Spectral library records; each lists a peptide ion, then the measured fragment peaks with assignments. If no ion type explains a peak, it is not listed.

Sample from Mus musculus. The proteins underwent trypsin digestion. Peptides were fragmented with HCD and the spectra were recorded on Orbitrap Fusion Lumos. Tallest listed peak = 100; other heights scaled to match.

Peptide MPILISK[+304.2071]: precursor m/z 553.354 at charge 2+
104.053 10 M immonium
183.149 24 PI-CO internal
199.180 9 IL-CO internal
201.106 13 a2
211.144 33 PI internal
227.175 7 IL internal
229.101 15 b2
305.215 12 tag ion
324.175 9 b3-H2O
324.228 38 PIL internal
342.185 71 b3
427.274 11 a4
437.311 7 PILI internal
451.320 33 y1
455.269 20 b4
538.352 100 y2
651.437 66 y3
764.521 52 y4
877.605 15 y5
Match confidence: firm, 98%